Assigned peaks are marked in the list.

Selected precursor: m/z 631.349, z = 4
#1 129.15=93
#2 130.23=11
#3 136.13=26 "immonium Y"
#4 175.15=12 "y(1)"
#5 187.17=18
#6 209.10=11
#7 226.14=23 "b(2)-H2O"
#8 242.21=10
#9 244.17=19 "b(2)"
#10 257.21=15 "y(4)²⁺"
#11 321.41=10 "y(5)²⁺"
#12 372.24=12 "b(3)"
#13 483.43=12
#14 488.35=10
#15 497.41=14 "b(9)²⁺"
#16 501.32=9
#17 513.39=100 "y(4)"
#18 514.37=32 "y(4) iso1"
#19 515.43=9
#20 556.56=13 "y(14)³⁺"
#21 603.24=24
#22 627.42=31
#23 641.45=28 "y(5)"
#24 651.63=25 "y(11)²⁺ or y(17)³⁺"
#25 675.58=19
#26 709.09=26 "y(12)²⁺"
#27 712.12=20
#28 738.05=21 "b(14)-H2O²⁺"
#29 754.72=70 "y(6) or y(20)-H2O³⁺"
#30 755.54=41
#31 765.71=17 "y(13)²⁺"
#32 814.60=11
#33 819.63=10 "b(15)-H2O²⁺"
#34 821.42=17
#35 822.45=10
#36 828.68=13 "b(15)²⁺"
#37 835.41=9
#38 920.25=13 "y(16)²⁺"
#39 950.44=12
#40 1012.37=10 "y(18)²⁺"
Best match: DKQQALGDHLDLASYLLKPIQR
Assignment confidence: 99%
Formula: C112H184N32O34; Calculated monoisotopic mass: 2521.3653 Da; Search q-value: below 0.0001; Protein match: Puratrophin-1 (PLEKHG4, Q58EX7); Position in protein: 845-866; Neutral mass: 2521.367 Da

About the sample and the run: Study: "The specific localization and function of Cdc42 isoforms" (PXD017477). In terms of species, the sample is from Homo sapiens. For digestion, trypsin was used. Measured on Orbitrap Fusion (HCD). Fragments were measured at unit resolution, so match them within 0.5 m/z.